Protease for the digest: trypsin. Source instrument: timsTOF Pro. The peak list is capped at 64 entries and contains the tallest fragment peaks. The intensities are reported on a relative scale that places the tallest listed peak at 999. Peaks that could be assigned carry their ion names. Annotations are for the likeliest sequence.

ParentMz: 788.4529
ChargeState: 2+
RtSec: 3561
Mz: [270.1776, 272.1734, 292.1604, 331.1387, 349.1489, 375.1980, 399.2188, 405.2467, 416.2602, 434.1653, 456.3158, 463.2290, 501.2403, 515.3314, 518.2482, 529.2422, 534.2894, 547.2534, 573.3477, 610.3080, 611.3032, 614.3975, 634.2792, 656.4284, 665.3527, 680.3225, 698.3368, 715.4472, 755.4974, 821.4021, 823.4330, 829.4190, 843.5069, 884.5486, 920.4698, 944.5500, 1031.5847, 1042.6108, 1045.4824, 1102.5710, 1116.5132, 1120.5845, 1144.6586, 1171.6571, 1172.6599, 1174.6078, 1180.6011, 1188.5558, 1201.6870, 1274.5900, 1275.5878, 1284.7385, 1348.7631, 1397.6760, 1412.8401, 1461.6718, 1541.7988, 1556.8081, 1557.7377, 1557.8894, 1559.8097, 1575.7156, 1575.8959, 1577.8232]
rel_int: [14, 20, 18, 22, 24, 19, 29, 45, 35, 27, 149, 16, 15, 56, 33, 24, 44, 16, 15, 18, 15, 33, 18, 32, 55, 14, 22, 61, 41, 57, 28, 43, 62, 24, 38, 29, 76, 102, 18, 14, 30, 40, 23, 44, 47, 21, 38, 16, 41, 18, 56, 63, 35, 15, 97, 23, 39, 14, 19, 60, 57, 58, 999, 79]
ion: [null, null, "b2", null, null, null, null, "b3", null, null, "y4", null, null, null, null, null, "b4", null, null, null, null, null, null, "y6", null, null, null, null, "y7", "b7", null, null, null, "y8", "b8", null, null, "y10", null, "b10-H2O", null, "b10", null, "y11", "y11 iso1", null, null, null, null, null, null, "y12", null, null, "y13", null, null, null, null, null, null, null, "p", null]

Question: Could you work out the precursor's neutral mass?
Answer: Result 1574.891 Da; calc: (m/z − 1.00728) × 2.

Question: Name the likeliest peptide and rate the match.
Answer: YKLEGTEVTVPVIK
ID confidence: 99%
Likely interfering peptide: GDGFGISTQTVVVAAR [z=2] - y4 416.2602, b5 434.1653, y5 515.3314, b6 547.2534, y6 614.3975, b7 634.2792, y7 715.4472, y8 843.5069, y9 944.5500, y10 1031.5847, y11 1144.6586, y12 1201.6870